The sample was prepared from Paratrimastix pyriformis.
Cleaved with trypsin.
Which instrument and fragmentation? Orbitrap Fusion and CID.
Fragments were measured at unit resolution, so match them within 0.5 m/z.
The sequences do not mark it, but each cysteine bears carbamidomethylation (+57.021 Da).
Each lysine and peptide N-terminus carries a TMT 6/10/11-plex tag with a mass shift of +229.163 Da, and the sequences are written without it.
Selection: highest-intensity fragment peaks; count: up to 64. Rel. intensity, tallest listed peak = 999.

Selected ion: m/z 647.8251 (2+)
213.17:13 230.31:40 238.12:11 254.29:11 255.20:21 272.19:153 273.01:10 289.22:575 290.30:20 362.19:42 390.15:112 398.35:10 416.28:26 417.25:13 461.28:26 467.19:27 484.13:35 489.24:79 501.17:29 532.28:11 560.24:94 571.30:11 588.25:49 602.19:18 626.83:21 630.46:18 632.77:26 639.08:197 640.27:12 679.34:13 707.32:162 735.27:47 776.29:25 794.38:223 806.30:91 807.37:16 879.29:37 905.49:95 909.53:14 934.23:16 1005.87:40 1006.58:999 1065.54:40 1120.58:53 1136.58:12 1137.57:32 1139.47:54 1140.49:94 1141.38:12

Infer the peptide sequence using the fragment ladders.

The precursor ion at m/z 647.8251 carries charge 2+, so its neutral mass is 1293.636 Da.

The y ladder begins at 19.018 (water plus a proton) and is read from the C-terminus:
y2 289.22: +270.20 = a gap, perhaps N + R
y4 501.17: +211.95 = a gap, perhaps D + P, or L/I + V
y5 588.25: +87.08 = S
y6 735.27: +147.02 = F
y7 806.30: +71.03 = A
y8 905.49: +99.19 = V
From the last y ion to the intact peptide (MH+): 389.15 = C(+57.02) with the terminal +229.16

Series: b; read from: N-terminus; start: a proton (1.007):
b1 390.15: +389.14 = C(+57.02) with the terminal +229.16
b2 489.24: +99.09 = V
b3 560.24: +71.00 = A
b4 707.32: +147.08 = F
b5 794.38: +87.06 = S
b7 1006.58: +212.20 = a gap, perhaps D + P, or L/I + V
b8 1120.58: +114.00 = N
MH+ minus water minus the last b ion: 156.05 = R

The steps fix CVAFS<212.20>NR, where a mass stands for residues that they leave open.

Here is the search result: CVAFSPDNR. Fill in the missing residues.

PD weighs 212.080, for the gap of 212.20.
Total: 1293.634 Da calculated, 1293.636 Da from the precursor.

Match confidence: near certain
Assigned peaks: 272.19 [y2-NH3], 289.22 [y2], 362.19 [a1], 390.15 [b1], 461.28 [a2], 484.13 [y4-NH3], 489.24 [b2], 501.17 [y4], 532.28 [a3], 560.24 [b3], 588.25 [y5], 639.08 [precursor-H2O(2+)], 707.32 [b4], 735.27 [y6], 776.29 [b5-H2O], 794.38 [b5], 806.30 [y7], 807.37 [y7 M+1], 905.49 [y8], 1006.58 [b7], 1120.58 [b8]